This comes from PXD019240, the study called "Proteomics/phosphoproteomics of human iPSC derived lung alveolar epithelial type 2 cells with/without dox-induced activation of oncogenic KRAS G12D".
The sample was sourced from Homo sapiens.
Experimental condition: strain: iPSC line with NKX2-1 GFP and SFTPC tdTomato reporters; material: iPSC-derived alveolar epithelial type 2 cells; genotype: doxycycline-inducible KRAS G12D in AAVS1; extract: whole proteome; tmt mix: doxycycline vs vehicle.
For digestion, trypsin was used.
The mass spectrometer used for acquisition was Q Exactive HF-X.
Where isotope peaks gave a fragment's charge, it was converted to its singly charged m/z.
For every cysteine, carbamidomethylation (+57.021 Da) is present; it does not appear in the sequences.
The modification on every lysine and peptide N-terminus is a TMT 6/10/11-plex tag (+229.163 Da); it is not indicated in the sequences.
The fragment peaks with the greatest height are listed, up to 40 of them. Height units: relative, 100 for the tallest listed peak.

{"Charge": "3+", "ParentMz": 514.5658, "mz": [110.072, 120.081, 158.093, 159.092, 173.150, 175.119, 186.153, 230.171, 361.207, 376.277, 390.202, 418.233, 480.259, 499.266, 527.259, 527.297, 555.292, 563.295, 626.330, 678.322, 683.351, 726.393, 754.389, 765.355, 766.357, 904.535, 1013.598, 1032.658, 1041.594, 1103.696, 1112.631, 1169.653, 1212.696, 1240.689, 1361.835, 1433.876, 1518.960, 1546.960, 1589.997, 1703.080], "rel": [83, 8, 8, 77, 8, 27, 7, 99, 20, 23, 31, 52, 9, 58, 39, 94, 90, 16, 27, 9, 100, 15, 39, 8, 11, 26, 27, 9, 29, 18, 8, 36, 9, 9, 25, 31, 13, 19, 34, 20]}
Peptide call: CHWSDM(ox)FTGR
Conf.: 0.90
Modifications: oxidation on M6
Theoretical neutral mass: 1540.6754 Da
Explained intensity: 37%
Backbone bonds with an ion: 4 of 9
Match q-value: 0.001
Source protein: Ran GTPase-activating protein 1 (RANGAP1, P46060)
Protein positions: 82-91
Protein's organism: Homo sapiens
Residues the ladder does not order: W3-M6, F7-G9
Matched peaks: [(110.072, "H immonium"), (120.081, "F immonium"), (158.093, "y1-NH3"), (159.092, "W immonium"), (175.119, "y1"), (230.171, "cleaved tag"), (390.202, "b1"), (480.259, "y4"), (499.266, "a2"), (527.259, "b2"), (563.295, "y5-CH4SO"), (678.322, "y6-CH4SO"), (765.355, "y7-CH4SO")]